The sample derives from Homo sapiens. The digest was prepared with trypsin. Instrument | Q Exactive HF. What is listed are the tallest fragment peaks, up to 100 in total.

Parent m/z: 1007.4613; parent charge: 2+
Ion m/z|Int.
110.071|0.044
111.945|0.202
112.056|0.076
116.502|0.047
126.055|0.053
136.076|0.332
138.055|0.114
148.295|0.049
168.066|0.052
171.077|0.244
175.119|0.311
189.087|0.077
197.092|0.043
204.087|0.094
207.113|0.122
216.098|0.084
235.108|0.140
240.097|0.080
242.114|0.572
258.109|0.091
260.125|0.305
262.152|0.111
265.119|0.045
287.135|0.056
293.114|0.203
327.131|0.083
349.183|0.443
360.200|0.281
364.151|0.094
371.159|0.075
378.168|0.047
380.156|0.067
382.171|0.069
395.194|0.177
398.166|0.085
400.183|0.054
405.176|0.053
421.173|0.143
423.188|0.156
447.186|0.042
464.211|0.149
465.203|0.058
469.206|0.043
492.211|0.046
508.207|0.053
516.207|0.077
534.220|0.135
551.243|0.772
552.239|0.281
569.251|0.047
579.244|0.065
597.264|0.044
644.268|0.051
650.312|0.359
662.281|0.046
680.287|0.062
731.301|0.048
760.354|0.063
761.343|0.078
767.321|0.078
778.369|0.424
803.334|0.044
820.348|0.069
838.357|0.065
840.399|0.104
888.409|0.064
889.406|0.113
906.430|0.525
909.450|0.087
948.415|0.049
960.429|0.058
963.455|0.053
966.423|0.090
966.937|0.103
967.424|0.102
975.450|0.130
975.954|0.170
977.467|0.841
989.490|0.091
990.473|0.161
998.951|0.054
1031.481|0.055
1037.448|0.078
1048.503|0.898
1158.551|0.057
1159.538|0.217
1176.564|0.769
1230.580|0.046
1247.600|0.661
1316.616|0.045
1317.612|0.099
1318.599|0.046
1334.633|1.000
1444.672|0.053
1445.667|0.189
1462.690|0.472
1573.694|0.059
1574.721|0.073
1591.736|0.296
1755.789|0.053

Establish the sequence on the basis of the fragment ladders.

Precursor neutral mass is 2012.908 Da (m/z 1007.4613, charge state 2+).

We read the y series from the C-terminus, starting from water plus a proton (19.018):
y1 175.119: +156.101 = R
y2 262.152: +87.033 = S
y3 349.183: +87.031 = S
y4 464.211: +115.028 = D
y5 551.243: +87.032 = S
y6 650.312: +99.069 = V
y7 778.369: +128.057 = Q
y8 906.430: +128.061 = Q
y9 977.467: +71.037 = A
y10 1048.503: +71.036 = A
y11 1176.564: +128.061 = Q
y12 1247.600: +71.036 = A
y13 1334.633: +87.033 = S
y14 1462.690: +128.057 = Q
y15 1591.736: +129.046 = E
From the final y ion to the whole peptide (MH+): 422.18 = a stretch that the mass alone does not identify

b series, read from the N-terminus, beginning at a proton (1.007):
b2 189.087: +188.080 = a gap that may be G + M, or S + T (this step gives no order)
b3 260.125: +71.038 = A
b4 423.188: +163.063 = Y
b6 680.287: +257.099 = a gap that may be A + W, or C(+57.02) + P, or E + Q (this step gives no order)
b7 767.321: +87.034 = S
b8 838.357: +71.036 = A
b9 966.423: +128.066 = Q
b10 1037.448: +71.025 = A

So far the sequence reads {188.080}AYEQSAQAAQQVSDSSR, with masses in place of the unread parts.

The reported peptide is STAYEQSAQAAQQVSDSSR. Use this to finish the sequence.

188.080: ST, 188.080 by calculation
The whole peptide comes to 2012.904 Da, against 2012.908 measured.

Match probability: 99%
Fragment annotation: immonium Y (136.076), b2-H2O (171.077), y1 (175.119), b2 (189.087), internal AY-CO (207.113), internal QS (216.098), internal AY (235.108), internal EQ-H2O (240.097), b3-H2O (242.114), internal EQ (258.109), b3 (260.125), y2 (262.152), internal YE-CO (265.119), internal QSA (287.135), internal YE (293.114), y3 (349.183), internal AYE (364.151), a4 (395.194), b4-H2O (405.176), internal YEQ (421.173), b4 (423.188), y4-NH3 (447.186), y4 (464.211), internal AYEQ (492.211), internal YEQS (508.207), b5-H2O (534.220), y5 (551.243), y6 (650.312), b6-H2O (662.281), b6 (680.287), y7-H2O (760.354), y7-NH3 (761.343), b7 (767.321), y7 (778.369), b8-H2O (820.348), b8 (838.357), y8-NH3 (889.406), y8 (906.430), b9-H2O (948.415), b9 (966.423), b9 iso1 (967.424), y9 (977.467), prec-NH3(2+) (998.951), y10-NH3 (1031.481), b10 (1037.448), y10 (1048.503), y11-H2O (1158.551), y11-NH3 (1159.538), y11 (1176.564), y12-NH3 (1230.580), y12 (1247.600), y13-H2O (1316.616), y13-NH3 (1317.612), y13 (1334.633), y14-H2O (1444.672), b14-H2O (1445.667), y14 (1462.690), y15-NH3 (1574.721), y15 (1591.736)